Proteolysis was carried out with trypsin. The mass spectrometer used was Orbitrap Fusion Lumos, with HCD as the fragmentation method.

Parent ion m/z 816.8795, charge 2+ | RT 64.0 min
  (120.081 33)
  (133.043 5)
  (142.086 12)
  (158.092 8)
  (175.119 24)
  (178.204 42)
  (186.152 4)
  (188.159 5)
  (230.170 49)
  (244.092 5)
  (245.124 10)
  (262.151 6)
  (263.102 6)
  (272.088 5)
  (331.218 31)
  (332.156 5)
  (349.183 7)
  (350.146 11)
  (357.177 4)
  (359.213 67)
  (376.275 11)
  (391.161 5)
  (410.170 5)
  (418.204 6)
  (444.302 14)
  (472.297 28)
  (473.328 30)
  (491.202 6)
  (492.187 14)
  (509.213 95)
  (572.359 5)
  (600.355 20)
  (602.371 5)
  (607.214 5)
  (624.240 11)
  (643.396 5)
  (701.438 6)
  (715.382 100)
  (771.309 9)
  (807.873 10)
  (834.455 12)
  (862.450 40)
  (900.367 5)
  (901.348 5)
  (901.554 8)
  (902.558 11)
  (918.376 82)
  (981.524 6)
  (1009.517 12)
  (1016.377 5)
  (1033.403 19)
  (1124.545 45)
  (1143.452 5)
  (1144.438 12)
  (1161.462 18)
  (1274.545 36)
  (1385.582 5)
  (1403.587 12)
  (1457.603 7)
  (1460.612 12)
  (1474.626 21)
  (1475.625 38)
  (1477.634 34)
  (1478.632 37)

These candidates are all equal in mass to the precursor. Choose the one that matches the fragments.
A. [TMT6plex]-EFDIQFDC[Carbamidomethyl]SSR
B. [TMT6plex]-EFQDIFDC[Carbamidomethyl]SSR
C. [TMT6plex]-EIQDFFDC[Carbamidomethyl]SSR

Answer: C
Matched b and y ions stand at 11 for A, 11 for B and 17 for C.

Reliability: very strong, 99%
Peak identities: y1 175.119, y2 262.151, y3 349.183, y4 509.213, y5 624.240, y6 771.309, y7 918.376, y8 1033.403, y9 1161.462, y10 1274.545, b1 359.213, b2 472.297, b3 600.355, b4 715.382, b5 862.450, b6 1009.517, b7 1124.545, y1-NH3 158.092, y2-NH3 245.124, y3-NH3 332.156, y4-H2O 491.202, y4-NH3 492.187, y5-NH3 607.214, y7-H2O 900.367, y7-NH3 901.348, y8-NH3 1016.377, y9-H2O 1143.452, y9-NH3 1144.438, a1 331.218, a2 444.302, a3 572.359, a5 834.455, a6 981.524, prec-H2O++ 807.873, internal QD 244.092, internal DF 263.102, internal IQD 357.177, internal QDF 391.161, internal DFF 410.170, immonium F 120.081, immonium C(cam) 133.043, tag ion 230.170